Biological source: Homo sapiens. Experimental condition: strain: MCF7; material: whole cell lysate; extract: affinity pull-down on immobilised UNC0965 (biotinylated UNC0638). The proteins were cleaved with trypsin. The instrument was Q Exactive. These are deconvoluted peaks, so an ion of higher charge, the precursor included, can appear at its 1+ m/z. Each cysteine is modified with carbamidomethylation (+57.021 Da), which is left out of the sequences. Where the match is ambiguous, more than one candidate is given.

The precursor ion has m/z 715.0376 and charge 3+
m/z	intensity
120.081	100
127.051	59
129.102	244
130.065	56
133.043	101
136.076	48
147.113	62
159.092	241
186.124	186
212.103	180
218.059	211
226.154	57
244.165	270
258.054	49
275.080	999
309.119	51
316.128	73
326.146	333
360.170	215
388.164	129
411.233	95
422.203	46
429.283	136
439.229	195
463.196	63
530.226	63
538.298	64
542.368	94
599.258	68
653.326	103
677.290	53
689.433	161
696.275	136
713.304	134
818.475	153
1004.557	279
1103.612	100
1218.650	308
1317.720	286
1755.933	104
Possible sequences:
1) CGGLPNNIVDVWEFLGKPK	secure
Mass error: -1.0 ppm | Intensity explained: 93% | Cleavages seen: 15 of 18 | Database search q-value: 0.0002 | Organism: Homo sapiens | Observed mass: 2142.091 Da | Order not shown by the fragments: C1-G2, P5-N6, G16-K17
Labelled peaks:
y1 +K 147.113
y2 +P 244.165
y4 +GK 429.283
y5 +L 542.368
y6 +F 689.433
y7 +E 818.475
y8 +W 1004.557
y9 +V 1103.612
y10 +D 1218.650
y11 +V 1317.720
y15 1755.933
b2 +CG 218.059
b3 +G 275.080
b4 +L 388.164
b6 +PN 599.258
b7 +N 713.304
y1-H2O 129.102
y2-H2O 226.154
b7-NH3 696.275
a1 133.043
a4 360.170
internal GK 186.124
internal PN 212.103
internal WE 316.128
internal PNN 326.146
internal LPNN 439.229
internal WEF 463.196
internal DVWE 530.226
internal PNNIV 538.298
internal PNNIVD 653.326
imm F 120.081
imm W 159.092